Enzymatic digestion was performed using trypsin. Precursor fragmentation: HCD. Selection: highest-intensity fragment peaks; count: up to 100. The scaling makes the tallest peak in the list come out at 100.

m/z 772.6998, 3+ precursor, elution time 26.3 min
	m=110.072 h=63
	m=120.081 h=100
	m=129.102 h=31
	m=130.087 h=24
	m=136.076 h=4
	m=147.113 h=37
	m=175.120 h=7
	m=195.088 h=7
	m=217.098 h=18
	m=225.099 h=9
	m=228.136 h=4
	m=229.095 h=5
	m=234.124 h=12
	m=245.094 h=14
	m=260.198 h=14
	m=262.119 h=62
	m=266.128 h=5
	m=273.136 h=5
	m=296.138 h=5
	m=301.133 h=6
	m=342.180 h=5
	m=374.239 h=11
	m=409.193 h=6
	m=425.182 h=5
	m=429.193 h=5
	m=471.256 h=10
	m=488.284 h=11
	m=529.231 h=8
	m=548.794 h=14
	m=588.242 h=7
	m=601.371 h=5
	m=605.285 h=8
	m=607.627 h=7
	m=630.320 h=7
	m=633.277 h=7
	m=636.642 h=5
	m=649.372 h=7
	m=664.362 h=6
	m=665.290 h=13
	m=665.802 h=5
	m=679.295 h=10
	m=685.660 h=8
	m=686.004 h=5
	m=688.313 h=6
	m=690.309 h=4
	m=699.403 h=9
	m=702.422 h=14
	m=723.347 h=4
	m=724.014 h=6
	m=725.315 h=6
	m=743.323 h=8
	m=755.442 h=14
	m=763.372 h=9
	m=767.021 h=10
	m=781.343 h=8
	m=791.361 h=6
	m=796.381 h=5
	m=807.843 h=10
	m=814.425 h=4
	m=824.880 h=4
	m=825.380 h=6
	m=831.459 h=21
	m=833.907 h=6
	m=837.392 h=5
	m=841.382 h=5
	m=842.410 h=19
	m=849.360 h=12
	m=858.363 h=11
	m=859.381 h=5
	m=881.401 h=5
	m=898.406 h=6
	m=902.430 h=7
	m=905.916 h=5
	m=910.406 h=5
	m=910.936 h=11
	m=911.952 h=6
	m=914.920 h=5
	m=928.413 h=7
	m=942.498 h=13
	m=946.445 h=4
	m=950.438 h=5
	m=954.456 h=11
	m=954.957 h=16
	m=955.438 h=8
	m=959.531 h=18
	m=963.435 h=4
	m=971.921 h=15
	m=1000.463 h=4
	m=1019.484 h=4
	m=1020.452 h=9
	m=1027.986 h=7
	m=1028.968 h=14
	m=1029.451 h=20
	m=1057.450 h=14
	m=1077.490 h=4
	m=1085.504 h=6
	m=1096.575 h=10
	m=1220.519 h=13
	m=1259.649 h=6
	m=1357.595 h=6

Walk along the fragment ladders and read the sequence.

Since the precursor at m/z 772.6998 has charge 3+, its neutral mass is 2315.078 Da.

From the C-terminus, the y series, with water plus one proton (19.018) as its origin:
y1 147.113: +128.095 = K
y2 260.198: +113.085 = L/I
y3 374.239: +114.041 = N
y4 488.284: +114.045 = N
y5 601.371: +113.087 = L/I
y6 702.422: +101.051 = T
y7 831.459: +129.037 = E
y8 959.531: +128.072 = Q
y9 1096.575: +137.044 = H
y10 1259.649: +163.074 = Y
Last y ion to whole peptide (MH+): 1056.44 = a gap, not read here

b series, reading in from the N-terminus, initial value a proton (1.007):
b2 262.119: +261.112 = a gap that may be F + N (this step gives no order)
b3 409.193: +147.074 = F
b5 633.277: +224.084 = a gap that may be H + S (this step gives no order)
b6 690.309: +57.032 = G
b7 791.361: +101.052 = T
b8 928.413: +137.052 = H
b9 1057.450: +129.037 = E
b10 1220.519: +163.069 = Y
b11 1357.595: +137.076 = H

Combined: <gap 261.112>F<gap 224.084>GTHEYHQETLNNLK. These steps give only the mass of each gap. L stands for leucine or isoleucine, which have the same mass.

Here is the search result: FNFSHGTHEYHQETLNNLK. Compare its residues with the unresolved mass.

- FN: calculated 261.111, observed 261.112
- SH: calculated 224.091, observed 224.084
Calculated mass 2315.072 Da; observed 2315.078 Da.

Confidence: firm, 99%
Labelled peaks: 110.072 (immonium H) | 120.081 (immonium F) | 129.102 (y1-H2O) | 130.087 (y1-NH3) | 136.076 (immonium Y) | 147.113 (y1) | 195.088 (int. HG) | 225.099 (int. SH) | 228.136 (int. LN) | 229.095 (int. NN) | 234.124 (a2) | 245.094 (b2-NH3) | 260.198 (y2) | 262.119 (b2) | 266.128 (int. HQ) | 273.136 (int. YH-CO) | 296.138 (int. HGT) | 301.133 (int. YH) | 342.180 (int. LNN) | 374.239 (y3) | 409.193 (b3) | 425.182 (int. GTHE) | 429.193 (int. YHQ) | 471.256 (y4-NH3) | 488.284 (y4) | 529.231 (b9^2+) | 548.794 (y9^2+) | 601.371 (y5) | 605.285 (a5) | 630.320 (y10^2+) | 633.277 (b5) | 636.642 (y16^3+) | 679.295 (b11^2+) | 685.660 (y17^3+) | 690.309 (b6) | 702.422 (y6) | 743.323 (b12^2+) | 763.372 (y12^2+) | 767.021 (p-NH3^3+) | 791.361 (b7) | 807.843 (b13^2+) | 814.425 (y7-NH3) | 831.459 (y7) | 833.907 (y14-NH3^2+) | 842.410 (y14^2+) | 849.360 (b14-H2O^2+) | 858.363 (b14^2+) | 902.430 (y15-NH3^2+) | 905.916 (b15-H2O^2+) | 910.406 (b8-H2O) | 910.936 (y15^2+) | 914.920 (b15^2+) | 928.413 (b8) | 942.498 (y8-NH3) | 954.456 (y16^2+) | 954.957 (y16^2+ isotope) | 959.531 (y8) | 971.921 (b16^2+) | 1019.484 (y17-NH3^2+) | 1020.452 (b17-NH3^2+) | 1027.986 (y17^2+) | 1028.968 (b17^2+) | 1029.451 (a9) | 1057.450 (b9) | 1085.504 (b18^2+) | 1096.575 (y9) | 1220.519 (b10) | 1259.649 (y10) | 1357.595 (b11)